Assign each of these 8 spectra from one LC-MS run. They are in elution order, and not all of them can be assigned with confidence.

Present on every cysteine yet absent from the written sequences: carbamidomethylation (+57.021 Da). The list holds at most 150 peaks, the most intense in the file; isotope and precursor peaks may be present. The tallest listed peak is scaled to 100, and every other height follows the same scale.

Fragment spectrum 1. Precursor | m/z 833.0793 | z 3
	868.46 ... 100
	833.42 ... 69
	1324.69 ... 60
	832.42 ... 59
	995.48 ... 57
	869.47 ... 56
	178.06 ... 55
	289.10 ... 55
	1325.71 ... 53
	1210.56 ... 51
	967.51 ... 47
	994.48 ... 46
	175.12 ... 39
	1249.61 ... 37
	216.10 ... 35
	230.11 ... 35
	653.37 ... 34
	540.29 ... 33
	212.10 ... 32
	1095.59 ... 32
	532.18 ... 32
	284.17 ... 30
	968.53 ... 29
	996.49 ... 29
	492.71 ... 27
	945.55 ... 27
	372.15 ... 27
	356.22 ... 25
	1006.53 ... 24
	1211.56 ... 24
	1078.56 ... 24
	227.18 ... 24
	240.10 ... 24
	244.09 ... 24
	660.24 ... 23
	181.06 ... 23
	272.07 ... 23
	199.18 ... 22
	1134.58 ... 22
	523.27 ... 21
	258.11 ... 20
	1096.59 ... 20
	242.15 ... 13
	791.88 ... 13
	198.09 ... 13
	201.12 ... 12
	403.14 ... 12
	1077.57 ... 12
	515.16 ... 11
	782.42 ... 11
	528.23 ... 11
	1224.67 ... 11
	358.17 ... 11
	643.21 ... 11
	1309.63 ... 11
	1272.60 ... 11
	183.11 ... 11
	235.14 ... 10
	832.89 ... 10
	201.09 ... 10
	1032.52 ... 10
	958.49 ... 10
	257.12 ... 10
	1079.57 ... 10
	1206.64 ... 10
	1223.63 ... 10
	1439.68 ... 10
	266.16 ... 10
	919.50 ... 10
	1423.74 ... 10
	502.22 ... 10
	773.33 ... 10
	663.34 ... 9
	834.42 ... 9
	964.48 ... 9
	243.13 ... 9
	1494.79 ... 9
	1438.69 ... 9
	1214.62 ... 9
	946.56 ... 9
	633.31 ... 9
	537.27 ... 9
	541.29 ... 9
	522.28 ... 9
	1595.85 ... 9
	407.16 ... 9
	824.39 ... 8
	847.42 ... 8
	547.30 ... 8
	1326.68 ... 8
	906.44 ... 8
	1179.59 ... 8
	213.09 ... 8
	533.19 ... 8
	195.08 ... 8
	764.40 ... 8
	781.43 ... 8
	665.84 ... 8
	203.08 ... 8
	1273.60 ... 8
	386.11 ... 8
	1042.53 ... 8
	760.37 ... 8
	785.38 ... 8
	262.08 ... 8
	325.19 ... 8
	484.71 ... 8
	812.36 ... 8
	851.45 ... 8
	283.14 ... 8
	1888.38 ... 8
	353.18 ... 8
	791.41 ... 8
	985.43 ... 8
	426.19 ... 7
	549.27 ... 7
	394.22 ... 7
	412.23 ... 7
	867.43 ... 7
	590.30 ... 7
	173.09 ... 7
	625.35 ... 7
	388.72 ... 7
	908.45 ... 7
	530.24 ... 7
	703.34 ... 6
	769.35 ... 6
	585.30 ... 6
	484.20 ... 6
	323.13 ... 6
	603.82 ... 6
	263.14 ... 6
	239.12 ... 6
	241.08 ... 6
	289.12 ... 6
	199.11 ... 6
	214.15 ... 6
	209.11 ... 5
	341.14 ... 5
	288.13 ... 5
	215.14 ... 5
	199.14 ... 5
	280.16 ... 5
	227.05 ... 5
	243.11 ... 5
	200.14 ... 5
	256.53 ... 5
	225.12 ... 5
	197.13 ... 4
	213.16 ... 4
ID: CQNEQLQTAVTQQVSQIQQHK selected as M+1 0.85 or CQNEQLQ[Deamidated]TAVTQQVSQIQQHK 0.05
Marked peaks for the first candidate: 284.17 -> y2, 412.23 -> y3, 540.29 -> y4, 653.37 -> y5, 781.43 -> y6, 868.46 -> y7, 1095.59 -> y9, 1223.63 -> y10, 1324.69 -> y11, 1423.74 -> y12, 1494.79 -> y13, 1595.85 -> y14, 289.10 -> b2, 403.14 -> b3, 532.18 -> b4, 660.24 -> b5, 773.33 -> b6, 266.16 -> y2-H2O, 394.22 -> y3-H2O, 522.28 -> y4-H2O, 523.27 -> y4-NH3, 764.40 -> y6-NH3, 851.45 -> y7-NH3, 1077.57 -> y9-H2O, 1078.56 -> y9-NH3, 1206.64 -> y10-NH3, 603.82 -> y10-NH3(2+), 272.07 -> b2-NH3, 386.11 -> b3-NH3, 515.16 -> b4-NH3, 643.21 -> b5-NH3, 358.17 -> int TQQ, 372.15 -> int QNE, 541.29 -> y4 iso1, 869.47 -> y7 iso1, 1079.57 -> y9-NH3 iso1, 1096.59 -> y9 iso1

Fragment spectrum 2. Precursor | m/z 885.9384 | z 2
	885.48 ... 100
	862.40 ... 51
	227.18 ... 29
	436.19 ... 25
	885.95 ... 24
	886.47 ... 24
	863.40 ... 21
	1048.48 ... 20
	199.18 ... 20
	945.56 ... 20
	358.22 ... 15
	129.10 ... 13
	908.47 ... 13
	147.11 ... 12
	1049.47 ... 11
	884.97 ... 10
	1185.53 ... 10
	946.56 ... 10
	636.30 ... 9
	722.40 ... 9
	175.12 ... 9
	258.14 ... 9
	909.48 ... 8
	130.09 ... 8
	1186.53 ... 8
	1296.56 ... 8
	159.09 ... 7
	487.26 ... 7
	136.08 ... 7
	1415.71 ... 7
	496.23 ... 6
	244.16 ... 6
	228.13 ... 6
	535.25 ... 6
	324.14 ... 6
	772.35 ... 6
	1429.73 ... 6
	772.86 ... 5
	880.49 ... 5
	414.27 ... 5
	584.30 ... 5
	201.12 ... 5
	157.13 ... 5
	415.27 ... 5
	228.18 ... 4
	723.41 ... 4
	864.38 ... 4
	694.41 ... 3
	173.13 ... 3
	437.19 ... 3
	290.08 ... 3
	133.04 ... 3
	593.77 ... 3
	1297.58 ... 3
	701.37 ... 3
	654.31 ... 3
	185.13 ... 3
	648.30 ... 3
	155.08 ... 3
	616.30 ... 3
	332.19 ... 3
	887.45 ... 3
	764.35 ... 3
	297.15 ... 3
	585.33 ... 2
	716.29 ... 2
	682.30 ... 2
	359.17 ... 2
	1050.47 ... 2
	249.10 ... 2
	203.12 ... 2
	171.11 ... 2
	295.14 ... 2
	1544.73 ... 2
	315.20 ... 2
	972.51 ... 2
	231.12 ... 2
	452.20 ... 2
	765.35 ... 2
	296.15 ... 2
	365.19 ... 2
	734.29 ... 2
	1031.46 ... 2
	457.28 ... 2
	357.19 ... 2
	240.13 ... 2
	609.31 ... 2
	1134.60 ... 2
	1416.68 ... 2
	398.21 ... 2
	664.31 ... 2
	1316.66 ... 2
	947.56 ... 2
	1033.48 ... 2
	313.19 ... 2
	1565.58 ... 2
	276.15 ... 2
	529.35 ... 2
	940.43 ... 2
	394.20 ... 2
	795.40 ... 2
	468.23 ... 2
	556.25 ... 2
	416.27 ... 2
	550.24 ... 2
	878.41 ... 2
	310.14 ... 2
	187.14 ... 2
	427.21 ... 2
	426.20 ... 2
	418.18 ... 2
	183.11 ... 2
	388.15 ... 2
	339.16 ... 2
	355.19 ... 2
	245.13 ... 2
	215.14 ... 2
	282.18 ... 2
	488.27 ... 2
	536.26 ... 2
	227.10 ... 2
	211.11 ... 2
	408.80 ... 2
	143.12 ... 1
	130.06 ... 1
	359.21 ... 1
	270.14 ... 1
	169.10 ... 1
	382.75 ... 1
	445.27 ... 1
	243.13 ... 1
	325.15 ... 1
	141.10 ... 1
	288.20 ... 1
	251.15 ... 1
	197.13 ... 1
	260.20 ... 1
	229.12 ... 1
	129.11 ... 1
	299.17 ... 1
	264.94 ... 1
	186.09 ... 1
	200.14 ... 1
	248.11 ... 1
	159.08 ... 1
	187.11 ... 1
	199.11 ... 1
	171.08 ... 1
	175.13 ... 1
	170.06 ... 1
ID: LIMVQHWPETVCEK selected as M+1 0.90
Marked peaks: 147.11 -> y1, 276.15 -> y2, 436.19 -> y3, 535.25 -> y4, 636.30 -> y5, 862.40 -> y7, 1048.48 -> y8, 1185.53 -> y9, 772.35 -> y12(2+), 227.18 -> b2, 358.22 -> b3, 457.28 -> b4, 585.33 -> b5, 722.40 -> b6, 908.47 -> b7, 1134.60 -> b9, 129.10 -> y1-H2O, 130.09 -> y1-NH3, 258.14 -> y2-H2O, 418.18 -> y3-H2O, 1031.46 -> y8-NH3, 1296.56 -> y10-NH3, 648.30 -> y10-H2O(2+), 609.31 -> b10-H2O(2+), 1316.66 -> b11-H2O, 199.18 -> a2, 694.41 -> a6, 880.49 -> a7, 173.13 -> int TV-CO, 183.11 -> int TV-H2O, 199.11 -> int PE-CO, 200.14 -> int VQ-CO, 201.12 -> int TV, 203.12 -> int MV-CO, 227.10 -> int PE, 228.13 -> int VQ, 231.12 -> int MV, 245.13 -> int IM, 290.08 -> int CE, 296.15 -> int HW-CO, 324.14 -> int HW, 359.17 -> int MVQ, 365.19 -> int VQH, 452.20 -> int QHW, 496.23 -> int MVQH, 550.24 -> int HWPE, 716.29 -> int PETVCE, 133.04 -> Imm-C(cam), 159.09 -> Imm-W, 228.18 -> b2 iso1, 325.15 -> int HW iso1, 437.19 -> y3 iso1, 536.26 -> y4 iso1, 772.86 -> y12(2+) iso1, 863.40 -> y7 iso1, 909.48 -> b7 iso1, 1186.53 -> y9 iso1, 1297.58 -> y10-NH3 iso1

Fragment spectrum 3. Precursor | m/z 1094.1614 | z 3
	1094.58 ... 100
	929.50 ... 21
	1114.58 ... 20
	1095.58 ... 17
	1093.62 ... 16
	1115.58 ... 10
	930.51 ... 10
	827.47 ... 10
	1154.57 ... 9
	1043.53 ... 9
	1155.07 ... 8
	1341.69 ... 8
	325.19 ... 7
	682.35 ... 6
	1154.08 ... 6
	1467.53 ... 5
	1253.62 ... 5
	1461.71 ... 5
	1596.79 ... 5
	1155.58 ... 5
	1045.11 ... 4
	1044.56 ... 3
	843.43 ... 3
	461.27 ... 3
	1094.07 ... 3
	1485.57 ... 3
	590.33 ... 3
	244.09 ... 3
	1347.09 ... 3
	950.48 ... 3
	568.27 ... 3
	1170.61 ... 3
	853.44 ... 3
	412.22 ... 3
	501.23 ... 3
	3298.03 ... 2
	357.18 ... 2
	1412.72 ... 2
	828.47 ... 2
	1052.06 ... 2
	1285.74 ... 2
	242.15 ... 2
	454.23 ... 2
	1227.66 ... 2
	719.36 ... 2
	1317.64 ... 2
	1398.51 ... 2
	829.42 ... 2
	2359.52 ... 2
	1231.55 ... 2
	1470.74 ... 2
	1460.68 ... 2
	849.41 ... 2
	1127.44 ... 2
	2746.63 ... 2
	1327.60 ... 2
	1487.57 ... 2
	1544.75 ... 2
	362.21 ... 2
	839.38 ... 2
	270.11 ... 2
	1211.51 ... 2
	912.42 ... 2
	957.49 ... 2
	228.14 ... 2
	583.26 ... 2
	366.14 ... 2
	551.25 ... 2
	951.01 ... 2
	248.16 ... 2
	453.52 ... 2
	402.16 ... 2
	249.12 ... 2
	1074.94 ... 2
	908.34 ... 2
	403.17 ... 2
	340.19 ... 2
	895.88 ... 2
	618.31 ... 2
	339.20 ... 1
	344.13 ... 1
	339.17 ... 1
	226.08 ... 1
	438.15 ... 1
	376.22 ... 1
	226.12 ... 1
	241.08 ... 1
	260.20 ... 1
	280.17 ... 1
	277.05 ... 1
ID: ENDPMDSHQSQESPNLENIANPLEENVTK selected as M+1 0.85
Marked peaks: 248.16 -> y2, 461.27 -> y4, 719.36 -> y6, 929.50 -> y8, 1043.53 -> y9, 1114.58 -> y10, 1227.66 -> y11, 1341.69 -> y12, 1470.74 -> y13, 244.09 -> b2, 1398.51 -> b12, 1485.57 -> b13, 226.08 -> b2-H2O, 438.15 -> b4-H2O, 1467.53 -> b13-H2O, 1074.94 -> b19-NH3(2+), 325.19 -> int PNL, 339.17 -> int NLE-H2O, 340.19 -> int PLE, 344.13 -> int DPM, 357.18 -> int NLE, 454.23 -> int PNLE, 568.27 -> int PNLEN, 930.51 -> y8 iso1, 1115.58 -> y10 iso1

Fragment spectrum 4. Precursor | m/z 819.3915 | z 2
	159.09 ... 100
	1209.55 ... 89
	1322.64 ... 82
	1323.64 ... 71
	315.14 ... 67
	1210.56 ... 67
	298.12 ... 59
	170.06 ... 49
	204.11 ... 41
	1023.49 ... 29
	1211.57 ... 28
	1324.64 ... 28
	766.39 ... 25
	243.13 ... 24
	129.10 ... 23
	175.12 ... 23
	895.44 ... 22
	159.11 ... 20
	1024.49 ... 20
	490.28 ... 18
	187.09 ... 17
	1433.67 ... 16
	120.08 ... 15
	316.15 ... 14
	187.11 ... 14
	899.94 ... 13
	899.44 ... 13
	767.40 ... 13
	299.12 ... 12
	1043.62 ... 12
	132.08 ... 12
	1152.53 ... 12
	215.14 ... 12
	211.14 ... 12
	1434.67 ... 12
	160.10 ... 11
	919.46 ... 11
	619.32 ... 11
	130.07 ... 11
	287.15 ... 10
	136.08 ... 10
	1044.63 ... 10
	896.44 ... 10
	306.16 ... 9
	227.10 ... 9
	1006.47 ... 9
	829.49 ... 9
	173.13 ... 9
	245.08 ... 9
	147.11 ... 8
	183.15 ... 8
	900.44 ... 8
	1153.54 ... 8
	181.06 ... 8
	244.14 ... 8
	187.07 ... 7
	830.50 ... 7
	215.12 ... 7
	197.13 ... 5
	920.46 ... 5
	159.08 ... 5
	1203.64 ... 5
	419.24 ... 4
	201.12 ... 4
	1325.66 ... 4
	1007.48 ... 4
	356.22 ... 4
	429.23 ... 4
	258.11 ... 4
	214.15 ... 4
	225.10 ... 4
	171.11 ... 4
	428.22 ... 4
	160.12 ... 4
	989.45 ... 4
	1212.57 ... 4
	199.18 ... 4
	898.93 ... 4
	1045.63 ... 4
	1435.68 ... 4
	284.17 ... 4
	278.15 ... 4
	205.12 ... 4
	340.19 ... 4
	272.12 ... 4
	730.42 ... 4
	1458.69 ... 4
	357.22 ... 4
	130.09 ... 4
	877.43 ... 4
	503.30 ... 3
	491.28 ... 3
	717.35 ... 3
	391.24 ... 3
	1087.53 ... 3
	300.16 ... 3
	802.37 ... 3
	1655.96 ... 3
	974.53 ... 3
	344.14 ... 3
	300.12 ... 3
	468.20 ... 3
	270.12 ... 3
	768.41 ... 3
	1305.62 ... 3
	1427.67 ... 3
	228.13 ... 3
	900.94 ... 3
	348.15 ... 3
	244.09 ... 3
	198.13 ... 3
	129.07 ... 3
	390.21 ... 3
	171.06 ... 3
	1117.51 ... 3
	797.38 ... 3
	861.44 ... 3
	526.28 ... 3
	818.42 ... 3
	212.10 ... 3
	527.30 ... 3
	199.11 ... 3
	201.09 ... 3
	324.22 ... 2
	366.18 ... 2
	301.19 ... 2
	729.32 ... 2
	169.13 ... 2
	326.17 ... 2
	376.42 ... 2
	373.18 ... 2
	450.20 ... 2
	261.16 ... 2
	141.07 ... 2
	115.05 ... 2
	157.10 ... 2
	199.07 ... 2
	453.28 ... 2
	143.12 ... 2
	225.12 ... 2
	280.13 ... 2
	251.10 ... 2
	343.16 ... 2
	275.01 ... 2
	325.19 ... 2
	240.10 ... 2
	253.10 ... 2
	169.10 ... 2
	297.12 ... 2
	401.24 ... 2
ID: WQIGEQEFEALMR selected as M+1 0.90
Marked peaks: 175.12 -> y1, 306.16 -> y2, 419.24 -> y3, 490.28 -> y4, 619.32 -> y5, 766.39 -> y6, 895.44 -> y7, 1023.49 -> y8, 1152.53 -> y9, 1209.55 -> y10, 1322.64 -> y11, 315.14 -> b2, 428.22 -> b3, 877.43 -> y7-H2O, 1006.47 -> y8-NH3, 1305.62 -> y11-NH3, 1433.67 -> y12-NH3, 298.12 -> b2-NH3, 287.15 -> a2, 143.12 -> int IG-CO, 159.08 -> int GE-CO, 171.11 -> int IG, 187.07 -> int GE, 201.09 -> int EA, 240.10 -> int EQ-H2O, 258.11 -> int EQ, 300.16 -> int IGE, 348.15 -> int FEA, 120.08 -> Imm-F, 159.09 -> Imm-W, 160.10 -> Imm-W iso1, 299.12 -> b2-NH3 iso1, 316.15 -> b2 iso1, 491.28 -> y4 iso1, 767.40 -> y6 iso1, 896.44 -> y7 iso1, 1024.49 -> y8 iso1, 1153.54 -> y9 iso1, 1210.56 -> y10 iso1, 1211.57 -> y10 iso2, 1212.57 -> y10 iso3, 1323.64 -> y11 iso1, 1324.64 -> y11 iso2, 1434.67 -> y12-NH3 iso1

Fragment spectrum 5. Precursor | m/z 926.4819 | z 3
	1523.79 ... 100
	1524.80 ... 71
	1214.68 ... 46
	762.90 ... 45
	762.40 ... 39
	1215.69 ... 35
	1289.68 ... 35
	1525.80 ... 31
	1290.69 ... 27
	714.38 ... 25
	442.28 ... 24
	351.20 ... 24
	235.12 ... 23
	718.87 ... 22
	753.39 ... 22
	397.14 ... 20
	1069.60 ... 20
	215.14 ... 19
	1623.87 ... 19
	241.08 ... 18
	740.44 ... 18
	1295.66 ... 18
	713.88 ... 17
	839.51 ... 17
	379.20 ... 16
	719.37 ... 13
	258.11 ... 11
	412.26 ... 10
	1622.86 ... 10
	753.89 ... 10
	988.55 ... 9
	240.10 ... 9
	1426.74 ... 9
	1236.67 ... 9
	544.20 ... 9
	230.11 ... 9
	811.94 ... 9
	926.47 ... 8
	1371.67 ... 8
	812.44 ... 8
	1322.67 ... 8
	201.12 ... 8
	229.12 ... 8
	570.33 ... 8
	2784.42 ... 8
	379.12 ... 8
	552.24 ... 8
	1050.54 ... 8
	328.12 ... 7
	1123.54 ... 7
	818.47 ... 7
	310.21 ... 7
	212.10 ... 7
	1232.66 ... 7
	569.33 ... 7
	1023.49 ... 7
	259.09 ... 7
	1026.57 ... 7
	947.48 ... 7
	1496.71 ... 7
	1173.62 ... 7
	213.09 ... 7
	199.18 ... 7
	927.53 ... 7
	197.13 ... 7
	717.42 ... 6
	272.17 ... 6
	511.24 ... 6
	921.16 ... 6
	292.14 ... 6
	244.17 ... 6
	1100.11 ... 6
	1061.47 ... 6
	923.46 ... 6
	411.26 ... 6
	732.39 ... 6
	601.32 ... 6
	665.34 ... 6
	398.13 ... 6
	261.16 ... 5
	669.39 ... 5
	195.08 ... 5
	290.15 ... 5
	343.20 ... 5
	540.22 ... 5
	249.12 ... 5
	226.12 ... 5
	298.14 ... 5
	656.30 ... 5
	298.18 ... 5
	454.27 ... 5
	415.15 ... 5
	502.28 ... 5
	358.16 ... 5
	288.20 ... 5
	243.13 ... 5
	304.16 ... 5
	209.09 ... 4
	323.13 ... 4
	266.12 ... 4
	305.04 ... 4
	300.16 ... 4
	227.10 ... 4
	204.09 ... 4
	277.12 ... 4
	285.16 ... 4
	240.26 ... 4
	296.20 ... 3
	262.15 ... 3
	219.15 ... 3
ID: QESSFFTLTIVPHGYTEVANIPVAR selected as M+1 0.90
Marked peaks: 442.28 -> y4, 669.39 -> y6, 740.44 -> y7, 839.51 -> y8, 1069.60 -> y10, 1232.66 -> y11, 1289.68 -> y12, 1426.74 -> y13, 713.88 -> y13(2+), 1523.79 -> y14, 762.40 -> y14(2+), 1622.86 -> y15, 811.94 -> y15(2+), 258.11 -> b2, 753.39 -> y14-H2O(2+), 240.10 -> b2-H2O, 241.08 -> b2-NH3, 328.12 -> b3-NH3, 415.15 -> b4-NH3, 1023.49 -> b9-H2O, 230.11 -> a2, 197.13 -> int VP, 201.12 -> int EV-CO, 215.14 -> int TL, 229.12 -> int EV, 235.12 -> int PH, 249.12 -> int FT, 285.16 -> int VAN, 292.14 -> int PHG, 310.21 -> int IVP, 411.26 -> int TIVP, 714.38 -> y13(2+) iso1, 753.89 -> y14-H2O(2+) iso1, 762.90 -> y14(2+) iso1, 812.44 -> y15(2+) iso1, 1290.69 -> y12 iso1, 1524.80 -> y14 iso1, 1525.80 -> y14 iso2, 1623.87 -> y15 iso1

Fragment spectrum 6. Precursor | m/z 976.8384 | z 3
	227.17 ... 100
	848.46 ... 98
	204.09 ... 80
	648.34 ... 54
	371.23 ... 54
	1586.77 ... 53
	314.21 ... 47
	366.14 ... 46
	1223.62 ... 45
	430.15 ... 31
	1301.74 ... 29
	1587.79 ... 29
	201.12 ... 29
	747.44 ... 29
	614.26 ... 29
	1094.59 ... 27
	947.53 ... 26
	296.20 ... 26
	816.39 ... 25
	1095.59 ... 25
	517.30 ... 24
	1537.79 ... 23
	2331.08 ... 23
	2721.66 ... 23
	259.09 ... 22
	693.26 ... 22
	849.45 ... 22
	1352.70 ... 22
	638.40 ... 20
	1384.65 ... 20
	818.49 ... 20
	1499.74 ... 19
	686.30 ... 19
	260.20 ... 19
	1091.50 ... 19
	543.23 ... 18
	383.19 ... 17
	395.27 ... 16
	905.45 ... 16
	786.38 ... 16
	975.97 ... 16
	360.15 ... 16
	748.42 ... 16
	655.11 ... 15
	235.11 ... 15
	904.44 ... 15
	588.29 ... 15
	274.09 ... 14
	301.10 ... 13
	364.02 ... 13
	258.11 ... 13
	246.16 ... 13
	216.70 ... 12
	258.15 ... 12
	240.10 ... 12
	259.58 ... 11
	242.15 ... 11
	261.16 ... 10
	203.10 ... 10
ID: ILSVADSNKDGKISFEEFVSLMQELK selected as M+1 0.65 or ILSVADSN[Deamidated]KDGKISFEEFVSLMQELK 0.20
Marked peaks for the first candidate: 260.20 -> y2, 517.30 -> y4, 648.34 -> y5, 848.46 -> y7, 947.53 -> y8, 1094.59 -> y9, 1223.62 -> y10, 1499.74 -> y12, 1586.77 -> y13, 227.17 -> b2, 314.21 -> b3, 371.23 -> y3-H2O, 296.20 -> b3-H2O, 395.27 -> b4-H2O, 201.12 -> int LS, 235.11 -> int SF, 240.10 -> int QE-H2O, 258.11 -> int QE, 259.09 -> int EE, 1095.59 -> y9 iso1

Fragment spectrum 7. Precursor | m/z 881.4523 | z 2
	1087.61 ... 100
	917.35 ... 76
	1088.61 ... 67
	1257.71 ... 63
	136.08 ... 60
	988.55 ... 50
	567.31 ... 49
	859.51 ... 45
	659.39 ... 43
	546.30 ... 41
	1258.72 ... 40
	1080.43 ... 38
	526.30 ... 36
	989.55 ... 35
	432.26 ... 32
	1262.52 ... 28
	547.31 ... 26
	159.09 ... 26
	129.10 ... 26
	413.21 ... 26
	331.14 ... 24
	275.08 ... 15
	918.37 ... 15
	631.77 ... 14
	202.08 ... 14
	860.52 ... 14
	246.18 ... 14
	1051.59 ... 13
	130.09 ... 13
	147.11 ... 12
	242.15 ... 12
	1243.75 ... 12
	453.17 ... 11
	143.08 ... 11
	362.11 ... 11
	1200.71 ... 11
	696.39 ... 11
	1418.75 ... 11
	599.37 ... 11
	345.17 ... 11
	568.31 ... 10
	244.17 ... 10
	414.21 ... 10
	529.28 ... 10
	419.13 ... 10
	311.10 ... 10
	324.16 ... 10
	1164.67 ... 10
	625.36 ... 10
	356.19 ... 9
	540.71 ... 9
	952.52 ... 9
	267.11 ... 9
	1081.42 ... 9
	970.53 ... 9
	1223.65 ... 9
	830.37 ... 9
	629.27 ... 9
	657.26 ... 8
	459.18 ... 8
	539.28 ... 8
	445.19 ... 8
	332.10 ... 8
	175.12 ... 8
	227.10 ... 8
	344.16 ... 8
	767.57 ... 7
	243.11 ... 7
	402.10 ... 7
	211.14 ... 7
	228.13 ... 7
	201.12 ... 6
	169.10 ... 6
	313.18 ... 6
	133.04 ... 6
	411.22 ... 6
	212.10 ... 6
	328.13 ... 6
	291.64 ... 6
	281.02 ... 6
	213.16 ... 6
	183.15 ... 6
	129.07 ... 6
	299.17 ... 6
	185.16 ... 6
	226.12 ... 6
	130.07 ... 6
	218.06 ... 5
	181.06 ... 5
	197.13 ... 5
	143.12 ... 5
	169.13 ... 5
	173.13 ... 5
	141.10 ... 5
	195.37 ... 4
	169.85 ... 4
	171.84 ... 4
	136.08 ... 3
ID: AASNCGIVESILNWVK selected as M+1 0.90
Marked peaks: 147.11 -> y1, 246.18 -> y2, 432.26 -> y3, 546.30 -> y4, 659.39 -> y5, 859.51 -> y7, 988.55 -> y8, 1087.61 -> y9, 1200.71 -> y10, 1257.71 -> y11, 143.08 -> b2, 344.16 -> b4, 129.10 -> y1-H2O, 130.09 -> y1-NH3, 529.28 -> y4-NH3, 970.53 -> y8-H2O, 212.10 -> b3-H2O, 657.26 -> b7-NH3, 331.14 -> int CGI, 332.10 -> int NCG, 362.11 -> int SNC, 414.21 -> int LNW, 419.13 -> int SNCG, 445.19 -> int NCGI, 133.04 -> Imm-C(cam), 159.09 -> Imm-W, 547.31 -> y4 iso1, 989.55 -> y8 iso1, 1088.61 -> y9 iso1, 1258.72 -> y11 iso1

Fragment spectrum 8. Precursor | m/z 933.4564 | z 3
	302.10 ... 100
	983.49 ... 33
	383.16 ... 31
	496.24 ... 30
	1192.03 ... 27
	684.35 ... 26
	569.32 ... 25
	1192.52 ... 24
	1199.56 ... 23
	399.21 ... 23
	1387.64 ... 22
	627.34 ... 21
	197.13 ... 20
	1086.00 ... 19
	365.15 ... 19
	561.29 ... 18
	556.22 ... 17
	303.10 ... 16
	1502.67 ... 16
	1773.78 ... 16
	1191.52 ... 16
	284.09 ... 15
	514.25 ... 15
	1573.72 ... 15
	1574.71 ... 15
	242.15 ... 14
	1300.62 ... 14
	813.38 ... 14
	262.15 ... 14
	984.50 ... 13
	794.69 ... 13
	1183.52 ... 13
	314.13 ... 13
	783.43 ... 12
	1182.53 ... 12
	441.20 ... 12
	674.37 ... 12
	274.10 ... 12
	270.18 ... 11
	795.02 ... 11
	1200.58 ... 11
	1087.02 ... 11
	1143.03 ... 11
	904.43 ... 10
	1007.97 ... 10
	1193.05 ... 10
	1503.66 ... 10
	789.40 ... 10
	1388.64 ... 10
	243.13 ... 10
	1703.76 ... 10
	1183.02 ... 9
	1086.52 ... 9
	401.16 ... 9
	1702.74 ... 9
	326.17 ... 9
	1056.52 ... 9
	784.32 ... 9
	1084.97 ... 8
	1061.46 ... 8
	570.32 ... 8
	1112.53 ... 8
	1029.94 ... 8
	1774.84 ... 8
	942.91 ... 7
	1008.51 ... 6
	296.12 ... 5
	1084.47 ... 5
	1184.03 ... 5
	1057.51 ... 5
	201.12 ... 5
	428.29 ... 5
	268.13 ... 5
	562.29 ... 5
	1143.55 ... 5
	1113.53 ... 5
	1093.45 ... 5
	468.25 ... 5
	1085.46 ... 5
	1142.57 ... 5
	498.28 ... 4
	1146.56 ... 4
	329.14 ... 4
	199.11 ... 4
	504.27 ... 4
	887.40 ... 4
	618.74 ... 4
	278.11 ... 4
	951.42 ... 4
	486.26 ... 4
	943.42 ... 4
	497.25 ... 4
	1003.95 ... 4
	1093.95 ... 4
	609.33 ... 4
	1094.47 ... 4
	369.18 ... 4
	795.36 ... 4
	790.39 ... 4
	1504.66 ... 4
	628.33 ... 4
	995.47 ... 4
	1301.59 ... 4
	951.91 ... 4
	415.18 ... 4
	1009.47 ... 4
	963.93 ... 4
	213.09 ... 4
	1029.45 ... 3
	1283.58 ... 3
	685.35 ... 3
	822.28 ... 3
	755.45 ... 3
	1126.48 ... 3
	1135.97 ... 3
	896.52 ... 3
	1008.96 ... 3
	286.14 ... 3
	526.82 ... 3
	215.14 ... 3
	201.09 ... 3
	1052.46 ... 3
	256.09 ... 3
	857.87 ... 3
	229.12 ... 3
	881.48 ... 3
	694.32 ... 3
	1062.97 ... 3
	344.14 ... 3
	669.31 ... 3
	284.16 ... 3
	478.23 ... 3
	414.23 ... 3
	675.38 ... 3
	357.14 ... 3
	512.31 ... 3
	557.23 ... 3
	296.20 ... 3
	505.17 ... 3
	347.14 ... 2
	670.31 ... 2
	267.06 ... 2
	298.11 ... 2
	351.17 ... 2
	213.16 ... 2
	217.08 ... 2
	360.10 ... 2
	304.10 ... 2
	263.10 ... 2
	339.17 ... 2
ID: DPTSLLGVLQAEADSTSEGLEDAVHSR selected as M+1 0.90
Marked peaks: 262.15 -> y2, 399.21 -> y3, 498.28 -> y4, 569.32 -> y5, 813.38 -> y7, 983.49 -> y9, 1112.53 -> y10, 1199.56 -> y11, 1300.62 -> y12, 1387.64 -> y13, 694.32 -> y13(2+), 1502.67 -> y14, 1573.72 -> y15, 1702.74 -> y16, 1773.78 -> y17, 887.40 -> y17(2+), 951.42 -> y18(2+), 1007.97 -> y19(2+), 1057.51 -> y20(2+), 1086.00 -> y21(2+), 1142.57 -> y22(2+), 213.09 -> b2, 314.13 -> b3, 401.16 -> b4, 514.25 -> b5, 627.34 -> b6, 684.35 -> b7, 783.43 -> b8, 896.52 -> b9, 795.36 -> y7-H2O, 1182.53 -> y11-NH3, 1283.58 -> y12-NH3, 942.91 -> y18-NH3(2+), 296.12 -> b3-H2O, 383.16 -> b4-H2O, 496.24 -> b5-H2O, 609.33 -> b6-H2O, 286.14 -> a3, 486.26 -> a5, 199.11 -> int PT, 201.09 -> int AE, 201.12 -> int SL, 213.16 -> int VL, 215.14 -> int LE-CO, 217.08 -> int SE, 242.15 -> int LQ, 243.13 -> int LE, 256.09 -> int ADS-H2O, 270.18 -> int LGV, 274.10 -> int ADS, 329.14 -> int QAE, 415.18 -> int GLED, 497.25 -> b5-H2O iso1, 570.32 -> y5 iso1, 685.35 -> b7 iso1, 984.50 -> y9 iso1, 1113.53 -> y10 iso1, 1183.52 -> y11-NH3 iso1, 1388.64 -> y13 iso1, 1503.66 -> y14 iso1, 1504.66 -> y14 iso2, 1703.76 -> y16 iso1

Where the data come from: Sample species: Homo sapiens. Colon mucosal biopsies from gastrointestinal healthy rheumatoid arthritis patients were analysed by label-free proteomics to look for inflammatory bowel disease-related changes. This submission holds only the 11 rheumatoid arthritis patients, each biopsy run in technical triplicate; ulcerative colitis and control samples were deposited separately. Recorded for this sample: material: colon mucosa biopsy; clinical group: rheumatoid arthritis, gastrointestinal healthy; method: label-free LC-MS/MS, Q Exactive Plus, positive DDA. The proteins had been digested by trypsin. The fragments were produced by HCD.